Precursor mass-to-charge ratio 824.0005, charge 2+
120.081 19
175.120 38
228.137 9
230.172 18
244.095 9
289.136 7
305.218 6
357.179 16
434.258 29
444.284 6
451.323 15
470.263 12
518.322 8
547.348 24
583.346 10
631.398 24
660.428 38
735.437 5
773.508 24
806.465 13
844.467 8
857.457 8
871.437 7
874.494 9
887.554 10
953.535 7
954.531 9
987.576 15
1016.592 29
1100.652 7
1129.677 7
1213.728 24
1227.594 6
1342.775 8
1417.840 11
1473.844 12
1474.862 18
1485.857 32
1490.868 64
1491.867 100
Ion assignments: 175.12 -> y1, 518.32 -> y4, 631.40 -> y5, 874.49 -> y7, 987.58 -> y8, 1100.65 -> y9, 1213.73 -> y10, 434.26 -> b1, 547.35 -> b2, 660.43 -> b3, 773.51 -> b4, 887.55 -> b5, 1016.59 -> b6, 1129.68 -> b7, 289.14 -> y2-NH3, 857.46 -> y7-NH3, 228.14 -> internal IN, 244.10 -> internal NE, 357.18 -> internal INE, 470.26 -> internal IINE, 305.22 -> tag ion
Ranking:
1. [TMTpro]-ELIINEILVMR (near certain, 99%)
Modified residues: a TMTpro tag on the N-terminus
Molecular formula: C68[13C]7H132N16[15N]2O20S
Monoisotopic mass: 1645.9762 Da
Precursor error: +6.2 ppm
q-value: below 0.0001
Neutral mass: 1645.986 Da
Stretches of unproven order: L8-M10

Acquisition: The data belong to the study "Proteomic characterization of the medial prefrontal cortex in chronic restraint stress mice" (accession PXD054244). Sampled organism(s): Mus musculus. Proteolysis was carried out with trypsin. Run on Orbitrap Fusion Lumos.